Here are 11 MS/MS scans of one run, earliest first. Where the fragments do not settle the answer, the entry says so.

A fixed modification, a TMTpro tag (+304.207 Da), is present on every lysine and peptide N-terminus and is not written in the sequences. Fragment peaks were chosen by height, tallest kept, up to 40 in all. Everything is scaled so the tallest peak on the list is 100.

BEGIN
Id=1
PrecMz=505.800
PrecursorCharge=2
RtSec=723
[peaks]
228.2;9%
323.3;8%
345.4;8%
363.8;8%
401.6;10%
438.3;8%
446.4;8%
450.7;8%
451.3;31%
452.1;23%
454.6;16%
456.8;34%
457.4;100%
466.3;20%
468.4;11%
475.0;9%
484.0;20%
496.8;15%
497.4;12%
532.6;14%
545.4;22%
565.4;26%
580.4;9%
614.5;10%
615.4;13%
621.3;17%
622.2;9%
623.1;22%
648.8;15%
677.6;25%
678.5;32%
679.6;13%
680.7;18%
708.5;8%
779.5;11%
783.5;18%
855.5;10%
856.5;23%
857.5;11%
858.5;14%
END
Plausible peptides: no reliable match

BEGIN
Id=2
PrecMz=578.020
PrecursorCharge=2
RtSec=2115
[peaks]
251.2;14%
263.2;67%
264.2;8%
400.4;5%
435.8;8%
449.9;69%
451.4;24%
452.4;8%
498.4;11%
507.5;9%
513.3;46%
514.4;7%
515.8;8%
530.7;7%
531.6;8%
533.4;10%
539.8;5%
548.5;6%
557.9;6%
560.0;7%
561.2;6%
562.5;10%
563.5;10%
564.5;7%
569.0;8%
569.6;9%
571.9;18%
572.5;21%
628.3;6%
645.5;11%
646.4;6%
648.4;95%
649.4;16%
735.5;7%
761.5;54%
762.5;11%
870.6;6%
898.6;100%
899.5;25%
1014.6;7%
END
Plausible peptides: unknown

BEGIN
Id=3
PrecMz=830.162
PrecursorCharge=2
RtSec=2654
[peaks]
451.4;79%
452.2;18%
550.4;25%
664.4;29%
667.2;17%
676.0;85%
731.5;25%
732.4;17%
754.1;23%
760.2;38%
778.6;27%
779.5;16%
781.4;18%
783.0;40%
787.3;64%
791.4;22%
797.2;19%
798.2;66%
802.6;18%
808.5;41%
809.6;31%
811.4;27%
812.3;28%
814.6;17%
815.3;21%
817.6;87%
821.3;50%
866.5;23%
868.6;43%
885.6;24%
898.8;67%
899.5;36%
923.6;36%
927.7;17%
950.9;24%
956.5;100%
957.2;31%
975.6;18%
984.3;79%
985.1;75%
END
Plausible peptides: unknown

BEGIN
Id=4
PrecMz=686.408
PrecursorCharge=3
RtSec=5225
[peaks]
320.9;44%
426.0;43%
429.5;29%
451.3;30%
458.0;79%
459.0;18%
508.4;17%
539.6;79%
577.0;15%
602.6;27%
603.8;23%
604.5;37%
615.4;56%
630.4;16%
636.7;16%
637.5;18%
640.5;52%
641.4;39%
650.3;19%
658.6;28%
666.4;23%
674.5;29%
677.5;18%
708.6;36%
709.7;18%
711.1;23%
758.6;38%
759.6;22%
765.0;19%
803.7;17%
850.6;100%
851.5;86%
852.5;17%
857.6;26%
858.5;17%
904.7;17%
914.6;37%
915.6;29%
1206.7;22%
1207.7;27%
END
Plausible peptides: not identified

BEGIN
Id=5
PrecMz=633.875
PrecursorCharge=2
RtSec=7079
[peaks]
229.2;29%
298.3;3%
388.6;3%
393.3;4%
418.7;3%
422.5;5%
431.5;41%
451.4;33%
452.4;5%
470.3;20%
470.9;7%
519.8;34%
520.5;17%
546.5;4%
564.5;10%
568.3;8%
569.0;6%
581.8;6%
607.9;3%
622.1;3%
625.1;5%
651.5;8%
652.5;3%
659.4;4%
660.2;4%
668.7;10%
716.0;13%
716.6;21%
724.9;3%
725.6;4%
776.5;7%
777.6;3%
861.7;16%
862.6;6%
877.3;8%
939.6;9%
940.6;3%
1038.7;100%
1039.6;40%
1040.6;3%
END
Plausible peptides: none found

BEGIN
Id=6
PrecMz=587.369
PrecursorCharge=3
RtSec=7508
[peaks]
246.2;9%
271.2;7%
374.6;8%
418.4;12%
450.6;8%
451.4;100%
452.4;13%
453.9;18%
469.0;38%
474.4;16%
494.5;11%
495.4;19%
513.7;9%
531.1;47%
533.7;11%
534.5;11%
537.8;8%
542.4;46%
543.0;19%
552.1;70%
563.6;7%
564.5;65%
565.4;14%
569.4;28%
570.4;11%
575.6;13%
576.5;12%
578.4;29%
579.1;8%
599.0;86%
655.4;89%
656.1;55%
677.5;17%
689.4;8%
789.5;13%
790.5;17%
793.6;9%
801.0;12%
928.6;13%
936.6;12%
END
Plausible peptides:
- DGSIHRLIIK | 60%
Peaks accounted for: {"451.4": "y1", "452.4": "y1 iso1", "542.4": "y6^2+ or b7^2+", "564.5": "y2", "565.4": "y2 iso1", "599.0": "y7^2+ or b8^2+", "655.4": "b9^2+", "677.5": "y3 or b4", "790.5": "y4"}

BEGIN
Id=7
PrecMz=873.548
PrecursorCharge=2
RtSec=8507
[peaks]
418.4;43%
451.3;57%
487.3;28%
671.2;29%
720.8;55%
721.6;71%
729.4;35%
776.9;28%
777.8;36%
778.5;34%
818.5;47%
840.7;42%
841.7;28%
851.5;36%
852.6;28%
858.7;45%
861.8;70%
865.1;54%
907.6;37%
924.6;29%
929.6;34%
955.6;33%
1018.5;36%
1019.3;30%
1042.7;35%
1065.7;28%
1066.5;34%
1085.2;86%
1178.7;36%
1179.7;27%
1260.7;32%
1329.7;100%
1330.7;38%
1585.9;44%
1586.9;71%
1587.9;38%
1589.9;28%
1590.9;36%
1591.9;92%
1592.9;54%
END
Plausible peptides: not identified

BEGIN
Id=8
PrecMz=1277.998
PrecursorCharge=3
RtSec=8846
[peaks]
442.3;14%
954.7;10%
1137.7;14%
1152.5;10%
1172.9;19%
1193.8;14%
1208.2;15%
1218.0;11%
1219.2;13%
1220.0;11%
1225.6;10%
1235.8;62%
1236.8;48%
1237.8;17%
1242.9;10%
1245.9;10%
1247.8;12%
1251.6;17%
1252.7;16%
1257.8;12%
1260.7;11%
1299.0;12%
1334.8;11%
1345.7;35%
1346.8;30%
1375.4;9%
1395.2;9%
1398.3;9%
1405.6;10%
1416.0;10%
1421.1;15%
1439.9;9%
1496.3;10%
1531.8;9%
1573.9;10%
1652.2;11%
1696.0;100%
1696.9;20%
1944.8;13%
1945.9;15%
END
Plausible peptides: no confident match

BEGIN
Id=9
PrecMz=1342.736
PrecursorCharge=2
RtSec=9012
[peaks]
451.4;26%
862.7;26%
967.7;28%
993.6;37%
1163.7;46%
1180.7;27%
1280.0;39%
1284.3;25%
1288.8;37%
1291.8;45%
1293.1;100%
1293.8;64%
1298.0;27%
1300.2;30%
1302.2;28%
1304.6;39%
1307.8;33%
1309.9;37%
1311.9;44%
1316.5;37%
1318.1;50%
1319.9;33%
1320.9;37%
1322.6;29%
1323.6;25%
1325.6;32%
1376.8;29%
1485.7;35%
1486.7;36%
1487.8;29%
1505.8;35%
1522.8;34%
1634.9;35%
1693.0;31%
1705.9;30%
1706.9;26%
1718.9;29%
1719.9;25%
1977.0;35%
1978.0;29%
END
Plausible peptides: no reliable match

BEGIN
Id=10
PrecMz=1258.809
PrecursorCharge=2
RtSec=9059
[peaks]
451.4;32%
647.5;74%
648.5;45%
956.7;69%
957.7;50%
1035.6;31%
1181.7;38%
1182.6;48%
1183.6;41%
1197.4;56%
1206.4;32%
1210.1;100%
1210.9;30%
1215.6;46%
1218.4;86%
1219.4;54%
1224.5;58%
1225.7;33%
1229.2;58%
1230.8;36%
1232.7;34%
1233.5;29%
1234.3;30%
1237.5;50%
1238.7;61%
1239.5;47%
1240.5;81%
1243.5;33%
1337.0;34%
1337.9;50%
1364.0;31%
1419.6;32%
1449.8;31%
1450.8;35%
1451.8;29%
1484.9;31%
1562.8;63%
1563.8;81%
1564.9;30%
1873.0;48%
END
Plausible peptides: unknown

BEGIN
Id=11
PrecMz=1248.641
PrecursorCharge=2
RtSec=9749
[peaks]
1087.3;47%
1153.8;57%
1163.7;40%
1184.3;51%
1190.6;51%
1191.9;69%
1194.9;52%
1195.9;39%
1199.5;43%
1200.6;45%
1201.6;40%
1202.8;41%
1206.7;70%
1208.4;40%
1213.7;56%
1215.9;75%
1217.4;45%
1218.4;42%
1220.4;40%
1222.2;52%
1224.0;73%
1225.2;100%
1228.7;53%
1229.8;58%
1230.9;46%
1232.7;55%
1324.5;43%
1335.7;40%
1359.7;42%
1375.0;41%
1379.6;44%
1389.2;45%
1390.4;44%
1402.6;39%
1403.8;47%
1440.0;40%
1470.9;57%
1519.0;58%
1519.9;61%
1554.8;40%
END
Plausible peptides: not identified

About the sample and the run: Sampled organism(s): Homo sapiens. HEK293T cells were subjected to Torin1 treatment or withdrawal of single amino acids, and newly synthesized proteins were labelled with azidohomoalanine, enriched on streptavidin and quantified by TMTpro 16plex. Recorded for this sample: strain: HEK293T; material: cultured cells; extract: AHA-labelled newly synthesized proteins, streptavidin enrichment. The sample was digested using trypsin. Instrument and fragmentation method: Orbitrap Fusion Lumos, CID. Fragments were measured at unit resolution, so match them within 0.5 m/z.